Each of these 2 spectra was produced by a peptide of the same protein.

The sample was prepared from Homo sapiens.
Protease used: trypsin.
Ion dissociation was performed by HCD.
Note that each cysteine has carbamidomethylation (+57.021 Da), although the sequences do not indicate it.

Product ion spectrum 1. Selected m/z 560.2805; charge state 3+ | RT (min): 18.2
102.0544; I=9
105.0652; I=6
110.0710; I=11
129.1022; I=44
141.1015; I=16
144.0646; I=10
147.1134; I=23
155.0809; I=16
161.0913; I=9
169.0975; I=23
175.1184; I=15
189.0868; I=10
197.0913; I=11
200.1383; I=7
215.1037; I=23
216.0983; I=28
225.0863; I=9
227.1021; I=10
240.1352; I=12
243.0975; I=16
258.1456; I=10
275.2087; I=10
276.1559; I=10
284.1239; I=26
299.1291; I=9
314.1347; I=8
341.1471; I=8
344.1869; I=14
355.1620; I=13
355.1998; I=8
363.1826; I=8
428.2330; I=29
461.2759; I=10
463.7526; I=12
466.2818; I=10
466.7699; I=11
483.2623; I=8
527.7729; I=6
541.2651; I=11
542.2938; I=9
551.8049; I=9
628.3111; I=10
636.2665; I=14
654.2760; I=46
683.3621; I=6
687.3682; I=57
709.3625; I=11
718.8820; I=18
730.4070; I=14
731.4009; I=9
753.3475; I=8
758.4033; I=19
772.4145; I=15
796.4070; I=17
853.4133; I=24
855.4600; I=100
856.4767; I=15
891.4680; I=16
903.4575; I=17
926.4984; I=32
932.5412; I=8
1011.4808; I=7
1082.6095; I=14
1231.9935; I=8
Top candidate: [Acetyl]-AEAGPEGVAPAPEGEKK [0.99]
Assigned peaks: 855.4600 y8, 687.3682 y6, 654.2760 b7, 129.1022 y1-H2O, 926.4984 y9, 428.2330 y8²⁺, 284.1239 int. GPE, 215.1037 a2, 169.0975 int. AP, 147.1134 y1, 758.4033 y7, 718.8820 y15²⁺, 141.1015 int. AP-CO, 243.0975 b2, 155.0809 int. GP, 636.2665 b7-H2O, 344.1869 y6²⁺, 355.1620 int. EAGP, 240.1352 int. APA, 463.7526 y9²⁺, 541.2651 int. PEGEK, 227.1021 int. PE, 258.1456 int. EK, 275.2087 y2, 461.2759 y4, 102.0544 imm. E, 225.0863 b2-H2O, 753.3475 b8, 314.1347 b3, 341.1471 int. GPEG, 683.3621 y14²⁺

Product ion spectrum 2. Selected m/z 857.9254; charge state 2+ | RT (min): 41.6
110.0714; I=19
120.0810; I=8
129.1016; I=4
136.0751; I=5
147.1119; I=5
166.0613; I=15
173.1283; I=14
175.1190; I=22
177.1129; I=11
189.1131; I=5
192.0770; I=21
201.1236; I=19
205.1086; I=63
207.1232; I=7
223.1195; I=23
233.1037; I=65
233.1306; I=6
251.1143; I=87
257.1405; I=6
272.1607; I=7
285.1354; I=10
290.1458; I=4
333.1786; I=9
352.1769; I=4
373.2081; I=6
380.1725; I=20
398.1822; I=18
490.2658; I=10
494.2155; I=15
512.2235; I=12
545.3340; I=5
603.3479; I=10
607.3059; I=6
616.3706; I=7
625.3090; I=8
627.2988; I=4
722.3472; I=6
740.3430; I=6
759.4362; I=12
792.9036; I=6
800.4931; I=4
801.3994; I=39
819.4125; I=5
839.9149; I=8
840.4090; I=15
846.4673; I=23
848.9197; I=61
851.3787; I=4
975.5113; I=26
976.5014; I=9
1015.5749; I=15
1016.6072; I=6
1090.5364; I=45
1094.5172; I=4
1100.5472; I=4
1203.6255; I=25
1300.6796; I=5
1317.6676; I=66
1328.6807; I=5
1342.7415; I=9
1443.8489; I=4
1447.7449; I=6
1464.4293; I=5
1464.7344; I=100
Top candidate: [Acetyl]-AHFNLDESGVLSLDR [0.99]
Assigned peaks: 1464.7344 y13, 251.1143 b2, 1317.6676 y12, 233.1037 b2-H2O, 848.9197 p-H2O²⁺, 1090.5364 y10, 801.3994 y14²⁺, 975.5113 y9, 1203.6255 y11, 846.4673 y8, 223.1195 a2, 175.1190 y1, 380.1725 b3-H2O, 110.0714 imm. H, 201.1236 int. LS, 398.1822 b3, 494.2155 b4-H2O, 173.1283 int. LS-CO, 759.4362 y7, 512.2235 b4, 603.3479 y5, 285.1354 int. HF, 490.2658 y4, 625.3090 b5, 120.0810 imm. F, 257.1405 int. HF-CO, 740.3430 b6, 290.1458 y2

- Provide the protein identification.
  Hypoxia up-regulated protein 1 (HYOU1, Q9Y4L1).

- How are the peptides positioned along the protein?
  AHFNLDESGVLSLDR (541-555), AEAGPEGVAPAPEGEKK (670-686).

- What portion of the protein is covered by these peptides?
  Coverage by residue: 32 of 999 (3%).